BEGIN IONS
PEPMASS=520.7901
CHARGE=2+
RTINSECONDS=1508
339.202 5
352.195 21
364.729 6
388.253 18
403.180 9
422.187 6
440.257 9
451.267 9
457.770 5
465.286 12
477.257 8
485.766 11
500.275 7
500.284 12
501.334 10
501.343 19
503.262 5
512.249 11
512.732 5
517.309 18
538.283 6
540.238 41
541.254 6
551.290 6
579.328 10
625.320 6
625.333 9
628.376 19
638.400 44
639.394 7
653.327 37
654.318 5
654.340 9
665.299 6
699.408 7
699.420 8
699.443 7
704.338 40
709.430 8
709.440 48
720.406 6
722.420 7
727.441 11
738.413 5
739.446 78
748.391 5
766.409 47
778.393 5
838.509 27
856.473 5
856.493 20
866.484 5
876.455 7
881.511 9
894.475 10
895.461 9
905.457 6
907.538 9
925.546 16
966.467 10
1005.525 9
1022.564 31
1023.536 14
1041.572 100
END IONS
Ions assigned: [(352.195, "int THI"), (388.253, "y3"), (403.180, "b4"), (451.267, "int VTHI"), (501.343, "y4"), (512.249, "a5"), (540.238, "b5"), (625.333, "a6"), (638.400, "y5"), (653.327, "b6"), (722.420, "y6-NH3"), (738.413, "a7"), (739.446, "y6"), (748.391, "b7-H2O"), (766.409, "b7"), (838.509, "y7"), (876.455, "b8-H2O"), (894.475, "b8"), (907.538, "y8-H2O"), (925.546, "y8")]
Proposed peptides:
1) DSVTHIIQK, 99%
Formula: C45H77N13O15 | Theoretical neutral mass: 1039.5662 Da | Precursor mass error: -0.5 ppm | Explained intensity: 43% | Cleavages seen: 8 of 8 | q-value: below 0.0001

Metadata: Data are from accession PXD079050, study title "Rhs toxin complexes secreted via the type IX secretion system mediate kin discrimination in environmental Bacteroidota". Sample: Chryseobacterium nematophagum. Conditions of this sample: material: culture supernatant (secreted proteins); genotype: wild type; time: overnight culture; extract: TCA precipitation. Proteins were proteolysed with trypsin. Instrument = timsTOF HT.